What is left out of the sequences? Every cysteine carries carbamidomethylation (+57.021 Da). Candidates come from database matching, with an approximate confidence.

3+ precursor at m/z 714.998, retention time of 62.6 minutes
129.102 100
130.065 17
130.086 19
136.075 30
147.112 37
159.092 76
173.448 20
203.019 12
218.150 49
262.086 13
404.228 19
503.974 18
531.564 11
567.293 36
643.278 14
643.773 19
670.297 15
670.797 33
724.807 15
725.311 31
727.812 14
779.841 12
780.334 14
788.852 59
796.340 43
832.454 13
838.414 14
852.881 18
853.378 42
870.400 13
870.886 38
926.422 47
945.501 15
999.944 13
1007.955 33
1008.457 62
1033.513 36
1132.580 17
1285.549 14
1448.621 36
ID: KYFLHDDRDDGVDYWAK
Probability correct: 0.99
Runners-up: none found
Formula: C98H135N25O30
Intensity explained: 61%
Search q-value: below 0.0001
Protein: Bcl-2-associated transcription factor 1 (BCLAF1, Q9NYF8)
Marked peaks: {"147.112": "y1", "218.150": "y2", "404.228": "y3", "567.293": "y4", "838.414": "y7", "670.297": "y11(2+)", "727.812": "y12(2+)", "796.340": "y13(2+)", "852.881": "y14(2+)", "926.422": "y15(2+)", "1007.955": "y16(2+)", "788.852": "b13(2+)", "129.102": "y1-H2O", "130.086": "y1-NH3", "779.841": "b13-H2O(2+)", "780.334": "b13-NH3(2+)", "136.075": "imm(Y)", "159.092": "imm(W)", "1008.457": "y16(2+)+i"}

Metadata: The biological source of the sample is Homo sapiens. Recorded for this sample: strain: HepG2; material: cell lysate; extract: anti-Flag pull-down; time: 24 h after adenovirus. The proteins underwent trypsin digestion. Recorded with HCD fragmentation (instrument: Orbitrap Fusion).